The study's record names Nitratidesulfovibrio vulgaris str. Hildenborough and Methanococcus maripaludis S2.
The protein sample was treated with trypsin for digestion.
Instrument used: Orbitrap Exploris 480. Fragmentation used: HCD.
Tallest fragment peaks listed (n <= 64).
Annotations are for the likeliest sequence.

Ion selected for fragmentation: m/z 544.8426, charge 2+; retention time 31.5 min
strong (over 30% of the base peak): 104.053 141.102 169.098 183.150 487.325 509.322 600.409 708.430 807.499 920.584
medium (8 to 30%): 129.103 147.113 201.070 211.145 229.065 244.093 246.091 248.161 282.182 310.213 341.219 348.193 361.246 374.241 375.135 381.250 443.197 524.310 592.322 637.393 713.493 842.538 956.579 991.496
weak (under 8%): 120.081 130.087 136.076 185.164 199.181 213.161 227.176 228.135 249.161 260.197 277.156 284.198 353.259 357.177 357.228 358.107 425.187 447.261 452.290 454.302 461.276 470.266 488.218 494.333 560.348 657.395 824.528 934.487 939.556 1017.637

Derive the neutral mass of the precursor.
1087.671 Da, which is the difference m/z − 1.00728 multiplied by 2.

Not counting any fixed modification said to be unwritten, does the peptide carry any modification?
None.

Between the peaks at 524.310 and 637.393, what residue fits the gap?
Between the peaks lies a gap of 113.083, matching leucine or isoleucine (L/I), for which the residue mass is 113.084.

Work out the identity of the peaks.
y1-H2O: 129.10
y1-NH3: 130.09
Y immonium: 136.08
a2: 141.10
y1: 147.11
b2: 169.10
PI-CO internal: 183.15
IV-CO internal: 185.16
PI internal: 211.15
IV internal: 213.16
y2: 248.16
IY-CO internal: 249.16
IY internal: 277.16
b3: 282.18
IVA internal: 284.20
PIV internal: 310.21
AIY internal: 348.19
y3: 361.25
b4: 381.25
VAIY internal: 447.26
b5: 452.29
AIYL internal: 461.28
PIVAI internal: 494.33
y9++: 509.32
y4: 524.31
y5: 637.39
PIVAIY internal: 657.40
y6: 708.43
y7: 807.50
y8: 920.58
y9: 1017.64

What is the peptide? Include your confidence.
APIVAIYLTK
Match confidence: almost certain, 99%
Likely interfering peptide: MNELILNLK (2+), giving b2 246.09, y2 260.20, y3 374.24, b3 375.14, y4 487.33, b4 488.22, y5 600.41, y6 713.49, y7 842.54, y8 956.58